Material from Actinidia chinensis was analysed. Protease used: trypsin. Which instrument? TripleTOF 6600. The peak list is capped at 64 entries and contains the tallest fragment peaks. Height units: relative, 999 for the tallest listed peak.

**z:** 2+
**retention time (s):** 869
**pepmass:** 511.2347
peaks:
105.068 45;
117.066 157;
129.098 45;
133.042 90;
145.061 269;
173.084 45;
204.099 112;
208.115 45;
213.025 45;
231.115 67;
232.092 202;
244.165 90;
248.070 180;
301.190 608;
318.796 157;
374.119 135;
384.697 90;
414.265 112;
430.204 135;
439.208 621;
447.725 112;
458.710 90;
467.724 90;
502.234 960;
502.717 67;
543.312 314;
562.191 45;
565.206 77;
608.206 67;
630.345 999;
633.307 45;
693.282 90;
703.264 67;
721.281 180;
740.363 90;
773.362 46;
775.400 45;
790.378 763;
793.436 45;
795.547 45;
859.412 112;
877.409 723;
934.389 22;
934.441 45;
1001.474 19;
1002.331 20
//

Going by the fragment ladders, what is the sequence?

Neutral mass 1020.455 Da (precursor m/z 511.2347, 2+).

With water plus a proton (19.018) as the starting point, the y ladder from the C-terminus reads:
y2 244.165: +225.147 = possibly K + P
y3 301.190: +57.025 = G
y4 414.265: +113.075 = L/I
y5 543.312: +129.047 = E
y6 630.345: +87.033 = S
y7 790.378: +160.033 = C(+57.02)
y8 877.409: +87.031 = S
y9 934.441: +57.032 = G
Subtract the last y ion from the whole peptide (MH+): 87.02 = S

The b-ion series, read from the N-terminus, with a start of 1.007 (one proton):
b2 145.061: +144.054 = possibly G + S
b3 232.092: +87.031 = S
b? 608.206: +376.114 = a stretch of undetermined residues
b? 721.281: +113.075 = L/I
Last b ion to MH+ minus water: 282.17 = a stretch of undetermined residues

Partial sequence: SGSC[Carbamidomethyl]SELG{225.147}. Each L may be isoleucine.

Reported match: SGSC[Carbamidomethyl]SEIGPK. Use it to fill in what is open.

The gap of 225.147 is PK, calculated 225.148.
Calculated mass 1020.455 Da; observed 1020.455 Da.

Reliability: near certain, 99%
Peak annotations:
  117.066 a2
  133.042 imm C(cam)
  145.061 b2
  204.099 a3
  232.092 b3
  244.165 y2
  248.070 int(SC[Carbamidomethyl])
  301.190 y3
  374.119 b4-H2O
  414.265 y4
  430.204 y8-H2O++
  439.208 y8++
  458.710 y9-H2O++
  467.724 y9++
  502.234 prec-H2O++
  502.717 prec-NH3++
  543.312 y5
  608.206 b6
  630.345 y6
  693.282 a7
  703.264 b7-H2O
  721.281 b7
  773.362 y7-NH3
  790.378 y7
  859.412 y8-H2O
  877.409 y8
  934.441 y9